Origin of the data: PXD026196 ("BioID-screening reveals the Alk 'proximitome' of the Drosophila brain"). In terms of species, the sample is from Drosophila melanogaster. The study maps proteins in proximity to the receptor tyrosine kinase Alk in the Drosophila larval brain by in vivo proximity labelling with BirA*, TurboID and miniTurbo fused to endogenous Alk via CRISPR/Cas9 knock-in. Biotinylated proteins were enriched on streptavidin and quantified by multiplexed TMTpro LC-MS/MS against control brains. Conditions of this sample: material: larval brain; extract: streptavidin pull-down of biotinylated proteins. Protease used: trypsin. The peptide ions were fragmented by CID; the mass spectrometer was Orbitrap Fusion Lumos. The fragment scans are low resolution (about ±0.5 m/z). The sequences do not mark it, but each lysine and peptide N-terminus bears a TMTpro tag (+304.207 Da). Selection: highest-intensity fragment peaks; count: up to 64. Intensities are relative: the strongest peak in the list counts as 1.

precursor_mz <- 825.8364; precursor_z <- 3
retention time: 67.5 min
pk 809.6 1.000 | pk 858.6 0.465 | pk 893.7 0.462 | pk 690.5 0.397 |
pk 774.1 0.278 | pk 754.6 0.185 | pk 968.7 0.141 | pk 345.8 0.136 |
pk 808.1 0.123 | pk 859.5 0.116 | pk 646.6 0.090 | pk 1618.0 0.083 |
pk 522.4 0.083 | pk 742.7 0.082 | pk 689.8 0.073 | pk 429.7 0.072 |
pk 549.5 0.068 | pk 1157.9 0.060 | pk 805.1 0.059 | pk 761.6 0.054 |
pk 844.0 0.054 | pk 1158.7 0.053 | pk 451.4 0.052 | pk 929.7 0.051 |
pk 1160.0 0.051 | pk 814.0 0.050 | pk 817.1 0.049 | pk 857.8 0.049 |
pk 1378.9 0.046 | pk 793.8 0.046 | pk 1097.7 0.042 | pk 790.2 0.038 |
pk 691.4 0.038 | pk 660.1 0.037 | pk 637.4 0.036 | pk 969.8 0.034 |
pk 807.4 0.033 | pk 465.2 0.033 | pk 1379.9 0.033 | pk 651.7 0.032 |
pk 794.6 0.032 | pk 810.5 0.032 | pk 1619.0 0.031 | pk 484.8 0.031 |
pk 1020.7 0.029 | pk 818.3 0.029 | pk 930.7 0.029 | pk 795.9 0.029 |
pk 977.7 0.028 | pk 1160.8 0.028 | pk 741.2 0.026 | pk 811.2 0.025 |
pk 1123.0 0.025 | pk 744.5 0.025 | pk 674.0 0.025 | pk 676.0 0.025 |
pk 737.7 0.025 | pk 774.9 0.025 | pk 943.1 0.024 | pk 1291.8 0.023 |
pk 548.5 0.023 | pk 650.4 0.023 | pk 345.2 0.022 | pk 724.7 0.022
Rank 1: RPLILAPPESPAAPAPAAK, 0.99
Modified residues: only the fixed ones; Formula: C102[13C]14H193N25[15N]4O29; Monoisotopic mass: 2474.4870 Da; Precursor mass error: +0.1 ppm; Backbone bonds with an ion: 10 of 18; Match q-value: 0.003; Protein's organism: Drosophila melanogaster; Neutral mass: 2474.487 Da; Order not fixed by the main ion series: R1-L5, P7-E9, P11-A12, P16-A17
What each peak is: b13²⁺ = 809.6 | y6 = 858.6 | b15²⁺ = 893.7 | y4 = 690.5 | b12²⁺ = 774.1 | y13²⁺ = 754.6 | b6 = 968.7 | y4²⁺ = 345.8 | y6 iso1 = 859.5 | b9²⁺ = 646.6 | b13 = 1618.0 | y2 = 522.4 | y9²⁺ = 549.5 | y5 = 761.6 | y1 = 451.4 | y7 = 929.7 | b10 = 1378.9 | y9 = 1097.7 | y14²⁺ = 790.2 | y4 iso1 = 691.4 | b9-H2O²⁺ = 637.4 | b6 iso1 = 969.8 | b10 iso1 = 1379.9 | b13 iso1 = 1619.0 | y7 iso1 = 930.7 | b17²⁺ = 977.7 | y5-NH3 = 744.5 | b9 = 1291.8